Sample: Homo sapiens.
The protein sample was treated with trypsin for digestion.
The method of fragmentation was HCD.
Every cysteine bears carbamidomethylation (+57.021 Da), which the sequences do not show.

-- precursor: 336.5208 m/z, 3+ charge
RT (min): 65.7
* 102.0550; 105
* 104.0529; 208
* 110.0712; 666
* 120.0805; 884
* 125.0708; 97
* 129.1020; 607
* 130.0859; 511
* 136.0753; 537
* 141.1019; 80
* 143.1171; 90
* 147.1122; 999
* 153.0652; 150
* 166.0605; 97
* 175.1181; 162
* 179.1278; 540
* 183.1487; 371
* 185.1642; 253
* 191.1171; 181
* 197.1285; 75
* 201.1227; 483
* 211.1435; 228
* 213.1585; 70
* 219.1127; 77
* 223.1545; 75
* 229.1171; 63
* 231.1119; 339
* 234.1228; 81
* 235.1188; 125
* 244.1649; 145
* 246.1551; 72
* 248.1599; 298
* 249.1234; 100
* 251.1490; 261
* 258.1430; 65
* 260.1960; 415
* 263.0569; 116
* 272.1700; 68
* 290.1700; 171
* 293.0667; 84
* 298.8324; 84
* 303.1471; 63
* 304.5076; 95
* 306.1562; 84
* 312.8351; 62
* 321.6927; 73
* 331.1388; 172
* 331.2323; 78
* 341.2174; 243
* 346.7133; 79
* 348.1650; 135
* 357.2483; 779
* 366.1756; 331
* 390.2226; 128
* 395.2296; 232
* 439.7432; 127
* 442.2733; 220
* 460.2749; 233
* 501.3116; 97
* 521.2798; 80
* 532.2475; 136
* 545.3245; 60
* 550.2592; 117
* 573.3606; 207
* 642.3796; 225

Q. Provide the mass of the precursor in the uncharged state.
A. That works out to 1006.541 Da: (m/z − 1.00728) × 3.

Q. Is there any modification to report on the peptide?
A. None to report.

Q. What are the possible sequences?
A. DLHPSTPLK
Match confidence: confident, 99%

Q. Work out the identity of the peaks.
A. 110.0712 (imm. H), 129.1020 (y1-H2O), 130.0859 (y1-NH3), 147.1122 (y1), 179.1278 (y3++), 183.1487 (internal-PL-CO), 201.1227 (a2), 211.1435 (internal-PL), 223.1545 (internal-LH-CO), 229.1171 (b2), 235.1188 (internal-HP), 251.1490 (internal-LH), 260.1960 (y2), 321.6927 (y6++), 348.1650 (b3-H2O), 357.2483 (y3), 366.1756 (b3), 390.2226 (y7++), 532.2475 (b5-H2O), 545.3245 (y5), 550.2592 (b5), 642.3796 (y6)

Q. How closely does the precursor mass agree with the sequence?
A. Referenced to the computed m/z of 336.5222, the error is -4.1 ppm.

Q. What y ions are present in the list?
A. y1, y2, y3, y5, y6 and y7.